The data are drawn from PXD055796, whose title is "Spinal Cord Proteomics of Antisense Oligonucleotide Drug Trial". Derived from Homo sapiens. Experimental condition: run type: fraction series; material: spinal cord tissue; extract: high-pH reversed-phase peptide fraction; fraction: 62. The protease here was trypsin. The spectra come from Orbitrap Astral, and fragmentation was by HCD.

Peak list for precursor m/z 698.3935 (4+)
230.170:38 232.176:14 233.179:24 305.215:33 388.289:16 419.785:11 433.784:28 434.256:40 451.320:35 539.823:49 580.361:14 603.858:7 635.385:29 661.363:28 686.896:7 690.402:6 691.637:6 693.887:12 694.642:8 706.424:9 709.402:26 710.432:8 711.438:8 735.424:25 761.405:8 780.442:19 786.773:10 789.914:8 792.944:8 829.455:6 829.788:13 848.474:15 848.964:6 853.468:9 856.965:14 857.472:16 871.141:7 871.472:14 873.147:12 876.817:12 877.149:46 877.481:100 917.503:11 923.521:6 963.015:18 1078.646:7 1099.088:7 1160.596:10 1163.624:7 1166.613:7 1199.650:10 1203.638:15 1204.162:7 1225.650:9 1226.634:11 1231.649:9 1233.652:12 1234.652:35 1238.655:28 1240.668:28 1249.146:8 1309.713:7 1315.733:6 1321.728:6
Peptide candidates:
1) (+304.21)-EK(+304.21)PDQDAEGK(+304.21)AEEK(+304.21), probability 99%
Chemical formula: C96[13C]28H204N22[15N]8O40
Mass error: -3.7 ppm
Bonds covered: 11 of 13
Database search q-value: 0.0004
Source protein: Brain acid soluble protein 1 (BASP1, P80723)
Residues: 56-69
Species: Homo sapiens
Precursor neutral mass: 2789.545 Da
Residues whose order the peaks leave open: P3-D4, A7-E8
Marked peaks: 305.215 (intact tag) | 433.784 (b2++) | 434.256 (b1) | 451.320 (y1) | 539.823 (b4++) | 580.361 (y2) | 603.858 (b5++) | 635.385 (y6++) | 661.363 (b6++) | 693.887 (prec-H2O++++) | 709.402 (y3) | 735.424 (y8++) | 761.405 (b8++) | 780.442 (y4) | 789.914 (b9++) | 792.944 (y9++) | 856.965 (y10++) | 857.472 (y10++ isotope) | 963.015 (y12++) | 1078.646 (b4) | 1321.728 (b6)